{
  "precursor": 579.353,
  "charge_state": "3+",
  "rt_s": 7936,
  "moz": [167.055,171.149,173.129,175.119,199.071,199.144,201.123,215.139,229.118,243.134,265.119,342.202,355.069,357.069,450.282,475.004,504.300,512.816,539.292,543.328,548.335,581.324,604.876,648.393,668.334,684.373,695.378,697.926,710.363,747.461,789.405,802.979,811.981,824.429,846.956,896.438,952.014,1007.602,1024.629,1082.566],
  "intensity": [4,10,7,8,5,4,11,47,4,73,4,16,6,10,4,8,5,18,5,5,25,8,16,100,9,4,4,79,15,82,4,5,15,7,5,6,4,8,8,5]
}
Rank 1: LEVVSIAPLIGEAIRR
Chance of being right: 0.99
Also possible: none
PTMs: none
Monoisotopic mass: 1735.0356 Da
Explained intensity: 82%
Protein: Ribose-phosphate pyrophosphokinase (prs, O67556)
Protein positions: 284-299
Protein's organism: Aquifex aeolicus
Precursor neutral mass: 1735.037 Da
Residues whose order the peaks leave open: P8-R15
Identified fragments:
mz,ion
648.393,y12^2
747.461,y14^2
697.926,y13^2
243.134,b2
215.139,a2
548.335,y10^2
512.816,y9^2
342.202,b3
604.876,y11^2
811.981,y15^2
201.123,int SI
171.149,int VV-CO
1024.629,y9
175.119,y1
1007.602,y9-NH3
173.129,int SI-CO
802.979,y15-H2O^2
504.300,y9-NH3^2
199.144,int VV
229.118,int EV
684.373,y6-NH3

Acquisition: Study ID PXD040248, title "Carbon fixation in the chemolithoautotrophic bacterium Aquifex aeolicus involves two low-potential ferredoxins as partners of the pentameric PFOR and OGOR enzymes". The sample was obtained from Aquifex aeolicus. Digestion of the proteins employed trypsin. Tandem mass spectra were obtained on Q Exactive by means of HCD fragmentation.